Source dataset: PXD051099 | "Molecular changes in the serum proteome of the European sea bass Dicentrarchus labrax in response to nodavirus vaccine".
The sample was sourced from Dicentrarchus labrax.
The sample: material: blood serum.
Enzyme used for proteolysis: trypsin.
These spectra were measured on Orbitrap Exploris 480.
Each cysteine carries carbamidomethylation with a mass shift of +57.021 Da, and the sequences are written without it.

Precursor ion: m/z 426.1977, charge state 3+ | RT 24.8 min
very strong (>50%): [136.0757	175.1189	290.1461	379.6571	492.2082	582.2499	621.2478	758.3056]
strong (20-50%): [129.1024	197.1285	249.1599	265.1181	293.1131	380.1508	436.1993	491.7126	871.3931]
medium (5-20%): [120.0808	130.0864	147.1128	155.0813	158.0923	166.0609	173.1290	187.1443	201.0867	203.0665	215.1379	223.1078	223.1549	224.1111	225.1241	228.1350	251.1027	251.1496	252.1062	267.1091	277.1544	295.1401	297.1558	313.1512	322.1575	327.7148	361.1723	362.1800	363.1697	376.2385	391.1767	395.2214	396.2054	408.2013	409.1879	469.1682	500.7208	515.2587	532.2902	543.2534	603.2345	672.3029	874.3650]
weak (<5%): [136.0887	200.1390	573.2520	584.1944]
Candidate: IYELHESDDR 99%
Monoisotopic mass: 1275.5731 Da
Precursor mass error: -1.5 ppm
Bond coverage: 8 of 9
Protein match: Complement component C7 (c7a, A0A8C4FDD5)
Position in protein: 285-294
Neutral mass: 1275.571 Da
What each peak is:
mz,ion
379.6571,y_6++
175.1189,y_1
136.0757,imm. Y
290.1461,y_2
621.2478,y_5
758.3056,y_6
582.2499,y_9++
492.2082,y_4
436.1993,y_7++
293.1131,YE internal
265.1181,YE-CO internal
249.1599,a_2
491.7126,y_8-H2O++
871.3931,y_7
500.7208,y_8++
251.1496,LH internal
469.1682,HESD internal
158.0923,y_1-NH3
603.2345,y_5-H2O
543.2534,YELH internal
267.1091,HE internal
277.1544,b_2
203.0665,SD internal
223.1549,LH-CO internal
573.2520,y_9-H2O++